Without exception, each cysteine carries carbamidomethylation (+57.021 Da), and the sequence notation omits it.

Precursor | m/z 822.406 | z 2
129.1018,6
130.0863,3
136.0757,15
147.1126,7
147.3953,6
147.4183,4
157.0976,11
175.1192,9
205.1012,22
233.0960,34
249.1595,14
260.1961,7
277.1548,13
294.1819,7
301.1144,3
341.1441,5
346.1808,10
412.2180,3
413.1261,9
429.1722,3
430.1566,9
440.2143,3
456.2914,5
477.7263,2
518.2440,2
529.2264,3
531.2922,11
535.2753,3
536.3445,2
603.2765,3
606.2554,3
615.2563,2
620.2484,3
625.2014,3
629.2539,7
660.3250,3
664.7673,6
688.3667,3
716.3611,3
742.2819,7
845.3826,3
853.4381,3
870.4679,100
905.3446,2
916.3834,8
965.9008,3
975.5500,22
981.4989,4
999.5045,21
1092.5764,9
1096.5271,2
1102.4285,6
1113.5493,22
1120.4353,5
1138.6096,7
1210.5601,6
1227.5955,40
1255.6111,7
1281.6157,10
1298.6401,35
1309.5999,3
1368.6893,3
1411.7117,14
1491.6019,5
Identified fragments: y1 = 175.1192, a2 = 205.1012, b2 = 233.0960, internal-NEP = 341.1441, b3 = 346.1808, internal-ANNE = 429.1722, y4 = 531.2922, y5 = 660.3250, y7-NH3 = 853.4381, y7 = 870.4679, y8-H2O = 981.4989, y8 = 999.5045, y9-NH3 = 1096.5271, y9 = 1113.5493, b11-NH3 = 1210.5601, y10 = 1227.5955, y11-NH3 = 1281.6157, y11 = 1298.6401, y12 = 1411.7117
Call: TMIANNEPLENLER
Assignment confidence: confident, 99%
Explained intensity: 58% | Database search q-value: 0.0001 | Observed mass: 1642.797 Da | Residues whose order the peaks leave open: T1-M2, P8-L9, N11-E13

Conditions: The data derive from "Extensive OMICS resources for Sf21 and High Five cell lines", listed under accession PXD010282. Organisms in this study: Spodoptera frugiperda and Trichoplusia ni. Conditions of this sample: strain: High Five; material: cells; extract: tryptic peptides, high pH reversed-phase prefractionated; method: MaxQuant Andromeda peak list, HCD FTMS. Digested with trypsin. Note that fragments of known charge are reported as if singly charged.